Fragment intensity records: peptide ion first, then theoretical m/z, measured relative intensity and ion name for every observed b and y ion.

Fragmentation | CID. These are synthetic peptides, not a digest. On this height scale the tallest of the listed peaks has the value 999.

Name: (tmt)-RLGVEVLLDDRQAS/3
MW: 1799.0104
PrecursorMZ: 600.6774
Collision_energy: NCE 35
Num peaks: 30
231.127 11 y4^2+
278.692 33 b3^2+
305.146 22 y3
328.226 66 b4^2+
386.271 33 b1
392.748 538 b5^2+
442.282 417 b6^2+
459.238 11 y8^2+
461.247 329 y4
498.824 439 b7^2+
499.355 702 b2
508.772 22 y9^2+
555.366 373 b8^2+
556.377 395 b3
573.293 198 y10^2+
576.274 856 y5
612.879 999 b9^2+
622.828 66 y11^2+
655.445 44 b4
670.393 384 b10^2+
691.301 307 y6
748.443 55 b11^2+
784.488 132 b5
804.385 472 y7
812.473 77 b12^2+
847.991 44 b13^2+
883.556 121 b6
917.469 154 y8
996.640 66 b7
1016.537 110 y9

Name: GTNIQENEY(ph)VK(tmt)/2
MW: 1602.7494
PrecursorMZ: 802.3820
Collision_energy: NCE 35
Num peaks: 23
273.119 150 b3
376.276 999 y1
386.203 270 b4
475.344 569 y2
481.233 40 y5^2+
514.262 170 b5
545.755 90 y6^2+
609.784 200 y7^2+
643.305 250 b6
666.326 180 y8^2+
718.374 639 y3
723.347 549 y9^2+
757.348 649 b7
773.871 340 y10^2+
847.416 170 y4
886.390 220 b8
961.459 789 y5
1090.502 160 y6
1129.420 180 b9
1218.561 130 y7
1228.488 460 b10
1331.645 250 y8
1445.688 230 y9

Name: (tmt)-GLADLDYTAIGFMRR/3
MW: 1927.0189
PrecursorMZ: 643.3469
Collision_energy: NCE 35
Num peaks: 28
287.192 20 b1
333.679 20 y5^2+
390.221 40 y6^2+
400.276 50 b2
425.739 40 y7^2+
462.261 20 y3
471.313 60 b3
476.263 30 y8^2+
557.795 919 y9^2+
586.340 599 b4
609.329 30 y4
615.308 40 y10^2+
666.350 100 y5
671.850 789 y11^2+
699.424 120 b5
729.364 30 y12^2+
764.882 50 y13^2+
779.435 40 y6
814.451 999 b6
821.424 30 y14^2+
850.472 120 y7
877.461 470 b14^2+
951.519 10 y8
977.514 70 b7
1078.562 30 b8
1114.583 20 y9
1149.599 60 b9
1262.683 10 b10

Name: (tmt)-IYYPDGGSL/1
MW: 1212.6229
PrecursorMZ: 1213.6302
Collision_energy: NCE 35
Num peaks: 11
343.254 40 b1
506.318 350 b2
545.257 170 y6
669.381 709 b3
708.320 80 y7
766.434 20 b4
871.383 60 y8
881.461 999 b5
938.482 70 b6
995.504 120 b7
1082.536 170 b8

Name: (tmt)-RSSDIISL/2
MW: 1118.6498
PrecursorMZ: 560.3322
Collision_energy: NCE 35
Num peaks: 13
219.134 160 y2
332.218 20 y3
338.185 999 b4^2+
386.271 40 b1
394.727 320 b5^2+
451.269 919 b6^2+
473.303 30 b2
494.785 599 b7^2+
675.362 190 b4
734.393 10 y7
788.446 210 b5
901.530 350 b6
988.562 30 b7